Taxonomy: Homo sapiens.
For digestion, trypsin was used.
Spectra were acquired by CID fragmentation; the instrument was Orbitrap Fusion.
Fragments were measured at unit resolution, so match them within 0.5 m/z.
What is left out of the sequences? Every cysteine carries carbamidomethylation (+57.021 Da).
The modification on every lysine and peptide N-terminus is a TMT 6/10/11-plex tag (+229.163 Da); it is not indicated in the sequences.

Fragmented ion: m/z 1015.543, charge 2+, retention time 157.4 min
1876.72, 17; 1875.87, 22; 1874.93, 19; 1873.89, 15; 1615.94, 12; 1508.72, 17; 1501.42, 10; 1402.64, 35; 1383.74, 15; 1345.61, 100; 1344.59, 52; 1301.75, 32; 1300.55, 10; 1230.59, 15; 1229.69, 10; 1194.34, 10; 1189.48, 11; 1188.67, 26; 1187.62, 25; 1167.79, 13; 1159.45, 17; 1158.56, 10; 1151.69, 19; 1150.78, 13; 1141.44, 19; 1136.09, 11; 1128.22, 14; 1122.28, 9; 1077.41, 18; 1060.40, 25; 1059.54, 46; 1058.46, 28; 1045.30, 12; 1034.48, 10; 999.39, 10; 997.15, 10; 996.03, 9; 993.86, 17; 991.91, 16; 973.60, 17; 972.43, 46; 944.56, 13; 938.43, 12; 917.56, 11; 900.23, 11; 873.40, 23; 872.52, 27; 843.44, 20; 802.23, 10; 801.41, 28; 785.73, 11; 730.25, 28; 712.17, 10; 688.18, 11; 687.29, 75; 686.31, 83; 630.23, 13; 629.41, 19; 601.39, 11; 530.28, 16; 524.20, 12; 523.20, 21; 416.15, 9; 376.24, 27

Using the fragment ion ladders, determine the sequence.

Precursor record: m/z 1015.543 | charge 2+ | neutral mass 2029.071 Da.

y series, read from the C-terminus, beginning at water plus a proton (19.018):
y1 376.24: +357.22 = K(+229.16)
y2 523.20: +146.96 = F
y3 686.31: +163.11 = Y
y4 801.41: +115.10 = D
y5 872.52: +71.11 = A
y? 1058.46: +185.94 = possibly W, or A + D, or E + G, or S + V
y? 1187.62: +129.16 = E
y? 1300.55: +112.93 = L/I
MH+ minus the last y ion: 729.53 = a gap that this step does not resolve

Here is the b series, read from the N-terminus and starting from a proton (1.007):
b? 416.15: +415.14 = possibly W, or A + D, or E + G, or S + V, after taking off the terminal +229.16
b? 530.28: +114.13 = N
b? 629.41: +99.13 = V
b? 730.25: +100.84 = T
b? 843.44: +113.19 = L/I
b? 972.43: +128.99 = E
b? 1059.54: +87.11 = S
b? 1158.56: +99.02 = V
b? 1229.69: +71.13 = A
b? 1344.59: +114.90 = D
From: last b ion; to: whole peptide (MH+ - H2O); difference: 667.48 = a gap that this step does not resolve

The steps fix <415.14>NVTLESVADYFK, where a mass stands for residues that they leave open. I and L are not distinguished.

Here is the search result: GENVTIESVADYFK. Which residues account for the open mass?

- [TMT6plex]-GE: calculated 415.227, observed 415.14
Total: 2029.077 Da calculated, 2029.071 Da from the precursor.

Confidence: confident, 99%
Annotation: y1 376.24 | b2 416.15 | y2 523.20 | b3 530.28 | a4 601.39 | b4 629.41 | y3 686.31 | b5-H2O 712.17 | b5 730.25 | y4 801.41 | y4 M+1 802.23 | b6 843.44 | y5 872.52 | b7 972.43 | b7 M+1 973.60 | y7 1058.46 | b8 1059.54 | b8 M+1 1060.40 | b9-NH3 1141.44 | b9 1158.56 | y8 1187.62 | b10 1229.69 | y9 1300.55 | b11 1344.59 | y10-H2O 1383.74